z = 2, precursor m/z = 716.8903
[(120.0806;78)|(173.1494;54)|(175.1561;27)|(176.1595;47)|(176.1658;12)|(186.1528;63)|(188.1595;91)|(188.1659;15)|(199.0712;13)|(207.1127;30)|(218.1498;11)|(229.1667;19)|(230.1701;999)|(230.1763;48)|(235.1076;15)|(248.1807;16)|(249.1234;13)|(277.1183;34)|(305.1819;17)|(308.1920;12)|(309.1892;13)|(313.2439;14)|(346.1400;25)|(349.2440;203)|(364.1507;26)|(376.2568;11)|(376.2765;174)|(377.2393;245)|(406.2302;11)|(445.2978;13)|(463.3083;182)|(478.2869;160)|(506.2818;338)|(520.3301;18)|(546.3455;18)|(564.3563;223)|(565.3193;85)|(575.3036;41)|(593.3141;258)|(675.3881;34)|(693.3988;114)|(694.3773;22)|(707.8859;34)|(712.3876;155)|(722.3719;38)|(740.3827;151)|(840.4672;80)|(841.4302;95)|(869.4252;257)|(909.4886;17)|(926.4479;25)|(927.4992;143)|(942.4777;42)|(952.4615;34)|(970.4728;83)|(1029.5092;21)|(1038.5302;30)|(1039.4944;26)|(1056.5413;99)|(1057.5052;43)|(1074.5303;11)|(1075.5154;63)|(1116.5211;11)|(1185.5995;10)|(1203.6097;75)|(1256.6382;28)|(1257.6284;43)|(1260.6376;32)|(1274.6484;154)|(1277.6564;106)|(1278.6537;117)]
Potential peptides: {"[+229.1629]-FESFETSK[+229.1629]": "99%"}
Calculated mass: 1431.7651 Da; Share of listed intensity explained: 79%; Cleavages seen: 7 of 7; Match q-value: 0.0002; Organism: Rattus norvegicus; Order not shown by the fragments: none
Annotated peaks:
mz,ion
120.0806,immonium F
207.1127,SF-CO internal
230.1701,intact tag
235.1076,SF internal
249.1234,FE-CO internal
277.1183,FE internal
346.1400,ESF-H2O internal
349.2440,a1
364.1507,ESF internal
376.2765,y1
377.2393,b1
445.2978,y2-H2O
463.3083,y2
478.2869,a2
506.2818,b2
546.3455,y3-H2O
564.3563,y3
565.3193,a3
575.3036,b3-H2O
593.3141,b3
675.3881,y4-H2O
693.3988,y4
707.8859,parent-H2O(2+)
712.3876,a4
722.3719,b4-H2O
740.3827,b4
840.4672,y5
841.4302,a5
869.4252,b5
909.4886,y6-H2O
927.4992,y6
942.4777,a6
952.4615,b6-H2O
970.4728,b6
1029.5092,a7
1038.5302,y7-H2O
1039.4944,b7-H2O
1056.5413,y7
1057.5052,b7

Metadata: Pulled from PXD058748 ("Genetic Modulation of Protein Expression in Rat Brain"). The sample comes from Rattus norvegicus. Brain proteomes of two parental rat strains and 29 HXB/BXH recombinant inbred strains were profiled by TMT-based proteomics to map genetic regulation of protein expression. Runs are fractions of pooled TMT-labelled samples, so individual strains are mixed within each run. Sample conditions: material: whole brain. The proteins were cleaved with trypsin. The instrument was Orbitrap Fusion, and the fragmentation method was HCD.